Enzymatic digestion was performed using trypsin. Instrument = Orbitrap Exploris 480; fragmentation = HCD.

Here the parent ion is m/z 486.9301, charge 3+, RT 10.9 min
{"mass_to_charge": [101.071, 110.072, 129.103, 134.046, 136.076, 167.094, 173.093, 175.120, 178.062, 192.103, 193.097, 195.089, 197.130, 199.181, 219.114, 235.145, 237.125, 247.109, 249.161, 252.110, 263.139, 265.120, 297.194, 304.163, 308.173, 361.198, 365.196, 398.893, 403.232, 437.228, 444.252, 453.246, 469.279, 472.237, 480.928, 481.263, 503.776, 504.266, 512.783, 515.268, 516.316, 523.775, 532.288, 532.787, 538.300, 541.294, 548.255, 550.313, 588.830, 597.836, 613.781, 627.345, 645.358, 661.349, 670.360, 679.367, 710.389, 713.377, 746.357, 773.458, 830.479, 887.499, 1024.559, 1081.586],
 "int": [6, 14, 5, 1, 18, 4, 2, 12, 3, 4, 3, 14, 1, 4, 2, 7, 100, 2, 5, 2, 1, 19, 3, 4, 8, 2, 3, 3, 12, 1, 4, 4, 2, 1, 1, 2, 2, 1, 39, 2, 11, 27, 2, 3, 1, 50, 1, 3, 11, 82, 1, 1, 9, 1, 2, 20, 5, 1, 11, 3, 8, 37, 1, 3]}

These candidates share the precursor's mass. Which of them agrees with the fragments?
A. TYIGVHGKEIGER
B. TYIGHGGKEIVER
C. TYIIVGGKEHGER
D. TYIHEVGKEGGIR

(B)

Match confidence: secure, 99%
Ions assigned:
a2 237.125
y11(2+) 597.836
y10(2+) 541.294
y9(2+) 512.783
y8 887.499
y12(2+) 679.367
b2 265.120
immonium Y 136.076
internal-GH 195.089
immonium H 110.072
y1 175.120
y3 403.232
y11-H2O(2+) 588.830
y4 516.316
y5 645.358
y7 830.479
internal-IGH 308.173
y8(2+) 444.252
y2 304.163
internal-GH-CO 167.094
y12(3+) 453.246
y10 1081.586
y10-H2O(2+) M+1 532.787
internal-IGHG 365.196
y11(3+) 398.893
y6 773.458
parent-H2O(3+) M+1 481.263
internal-GHG 252.110
y10-H2O(2+) 532.288
y9-H2O(2+) 503.776
b2-H2O 247.109
y12-H2O(2+) 670.360
y10(3+) 361.198
parent-H2O(3+) 480.928
y9 1024.559
y9-NH3(2+) 504.266
y5-H2O 627.345
b9(2+) 472.237